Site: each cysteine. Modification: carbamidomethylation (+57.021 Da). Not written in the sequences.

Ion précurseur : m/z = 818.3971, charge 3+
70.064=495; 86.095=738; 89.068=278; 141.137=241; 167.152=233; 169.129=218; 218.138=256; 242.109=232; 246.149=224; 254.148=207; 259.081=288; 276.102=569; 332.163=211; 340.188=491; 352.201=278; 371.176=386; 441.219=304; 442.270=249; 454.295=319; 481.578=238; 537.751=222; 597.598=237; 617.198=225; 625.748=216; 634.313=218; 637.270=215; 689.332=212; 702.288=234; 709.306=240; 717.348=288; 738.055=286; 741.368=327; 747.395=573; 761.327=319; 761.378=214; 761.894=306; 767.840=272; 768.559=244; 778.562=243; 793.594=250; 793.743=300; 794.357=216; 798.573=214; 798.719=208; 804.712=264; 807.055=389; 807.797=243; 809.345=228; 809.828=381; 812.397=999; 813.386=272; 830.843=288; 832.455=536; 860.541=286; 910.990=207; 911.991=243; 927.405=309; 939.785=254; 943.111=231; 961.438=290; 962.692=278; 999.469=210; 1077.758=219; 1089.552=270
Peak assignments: prec-H2O^3 = 812.397; immonium L/I = 86.095; y12^2 = 747.395; b2 = 276.102; y14^2 = 832.455; y5^2 = 371.176; y7 = 927.405; y3 = 441.219; y19^2 = 1089.552; b5-NH3 = 617.198; y10^2 = 634.313
Rank 1: QM(+15.99)NEDGVAVILNLLGEHYHER
Confidence in the match: 90%
Other candidates: nothing close
Monoisotopic mass: 2452.1805 Da; Protein: proline dehydrogenase (yusM, I3R1E5); Residues: 24-44; Taxon: Haloferax mediterranei; Neutral mass: 2452.169 Da

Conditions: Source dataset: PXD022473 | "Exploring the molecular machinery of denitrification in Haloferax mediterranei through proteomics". Sample organism: Haloferax mediterranei ATCC 33500. Conditions of this sample: strain: R-4 (ATCC 33500); material: membrane fraction (detergent micelles); genotype: wild type; treatment: anaerobic with 50 mM nitrate (denitrifying); time: 6 days anaerobic incubation; medium: 20% salt water with 0.5% yeast extract; extract: Triton X-100 solubilised membrane proteins; method: reversed-phase peptide LC, positive ESI QTOF, Auto MS/MS. The peptides come from proteins digested with trypsin. Which fragmentation method? CID.